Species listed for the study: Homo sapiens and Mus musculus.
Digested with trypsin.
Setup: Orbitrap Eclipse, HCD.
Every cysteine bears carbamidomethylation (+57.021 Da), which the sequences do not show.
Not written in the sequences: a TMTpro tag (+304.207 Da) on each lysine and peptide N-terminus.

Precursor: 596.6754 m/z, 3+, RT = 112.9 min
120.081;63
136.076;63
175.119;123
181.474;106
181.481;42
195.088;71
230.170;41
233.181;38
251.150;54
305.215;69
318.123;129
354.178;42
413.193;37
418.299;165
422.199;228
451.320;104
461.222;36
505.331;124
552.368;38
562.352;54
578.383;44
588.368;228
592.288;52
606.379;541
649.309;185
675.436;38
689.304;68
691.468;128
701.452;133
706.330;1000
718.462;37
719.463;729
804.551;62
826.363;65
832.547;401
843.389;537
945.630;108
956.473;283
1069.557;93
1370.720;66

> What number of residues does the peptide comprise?
The peptide is 14 residues long.

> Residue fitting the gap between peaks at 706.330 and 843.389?
The spacing comes out at 137.059. That corresponds to histidine (H), residue mass 137.059.

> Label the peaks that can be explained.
{"175.119": "y1+", "592.288": "y5+", "649.309": "y6+", "706.330": "y7+", "843.389": "y8+", "422.199": "y8++", "956.473": "y9+", "1069.557": "y10+", "1370.720": "y13+", "418.299": "b1+", "505.331": "b2+", "606.379": "b3+", "719.463": "b4+", "832.547": "b5+", "945.630": "b6+", "318.123": "y2-NH3+", "689.304": "y7-NH3+", "826.363": "y8-NH3+", "413.193": "y8-H2O++", "588.368": "b3-H2O+", "701.452": "b4-H2O+", "578.383": "a3+", "691.468": "a4+", "804.551": "a5+", "195.088": "HG internal", "251.150": "LH internal", "305.215": "whole tag"}

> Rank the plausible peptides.
LSTLILHGGGTVCR
Probability: 99%
Lower-ranked matches: none

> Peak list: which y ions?
y1, y5, y6, y7, y8, y9, y10 and y13.